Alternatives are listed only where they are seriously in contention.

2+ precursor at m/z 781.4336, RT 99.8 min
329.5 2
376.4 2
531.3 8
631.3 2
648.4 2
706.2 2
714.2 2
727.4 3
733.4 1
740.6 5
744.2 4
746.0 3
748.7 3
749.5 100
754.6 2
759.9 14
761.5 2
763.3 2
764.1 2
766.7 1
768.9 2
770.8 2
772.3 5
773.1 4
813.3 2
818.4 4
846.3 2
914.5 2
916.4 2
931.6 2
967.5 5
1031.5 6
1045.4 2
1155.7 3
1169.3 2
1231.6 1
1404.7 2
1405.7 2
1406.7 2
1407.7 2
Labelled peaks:
m/z 531.3: y4
m/z 1031.5: b7
Candidate sequences:
1. [TMT6plex]-VTLM[Oxidation]LLDQNNR, fairly high
Molecular formula: C63[13C]4H117N18[15N]O21S | Calculated mass: 1560.8497 Da | Explained intensity: 7% | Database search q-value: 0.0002

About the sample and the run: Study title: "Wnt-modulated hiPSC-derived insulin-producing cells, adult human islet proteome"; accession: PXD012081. Biological source: Homo sapiens. The sample: run type: fraction series; material: hiPSC-derived pancreatic endocrine cells and adult pancreatic islets (mixed in TMT pool); extract: basic pH reversed-phase peptide fraction. Protein cleavage by trypsin. Mass spectrometer: Orbitrap Fusion. Fragmentation method: CID. The fragment scans are low resolution (about ±0.5 m/z).